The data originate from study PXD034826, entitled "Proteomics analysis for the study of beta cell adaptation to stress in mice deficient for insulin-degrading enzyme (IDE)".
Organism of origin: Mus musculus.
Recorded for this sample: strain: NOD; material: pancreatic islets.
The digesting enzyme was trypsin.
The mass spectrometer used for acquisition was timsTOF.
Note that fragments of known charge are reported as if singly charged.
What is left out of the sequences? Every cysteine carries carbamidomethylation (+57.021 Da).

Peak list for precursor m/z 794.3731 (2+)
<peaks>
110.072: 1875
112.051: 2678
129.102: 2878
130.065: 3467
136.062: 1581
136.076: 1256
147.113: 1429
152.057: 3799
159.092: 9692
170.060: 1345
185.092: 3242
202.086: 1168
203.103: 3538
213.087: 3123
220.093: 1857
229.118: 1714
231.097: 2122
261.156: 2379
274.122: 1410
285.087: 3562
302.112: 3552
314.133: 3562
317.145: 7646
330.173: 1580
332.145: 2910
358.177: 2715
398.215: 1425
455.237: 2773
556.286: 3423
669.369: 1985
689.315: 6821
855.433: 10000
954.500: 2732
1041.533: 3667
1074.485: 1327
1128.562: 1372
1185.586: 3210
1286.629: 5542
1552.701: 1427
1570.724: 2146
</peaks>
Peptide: WDTGSSVGEITGHNK - confident
Elemental formula: C67H102N20O25
Monoisotopic mass: 1586.7325 Da
Precursor error: -0.5 ppm
Share of listed intensity explained: 48%
Termini: one end was not made by the enzyme
Residues whose order the peaks leave open: W1-D2, G8-E9
Annotated peaks: 110.072 [H immonium]; 129.102 [y1-H2O]; 147.113 [y1]; 159.092 [W immonium]; 261.156 [y2]; 274.122 [a2]; 302.112 [b2]; 398.215 [y3]; 455.237 [y4]; 556.286 [y5]; 669.369 [y6]; 855.433 [y8]; 954.500 [y9]; 1041.533 [y10]; 1128.562 [y11]; 1185.586 [y12]; 1286.629 [y13]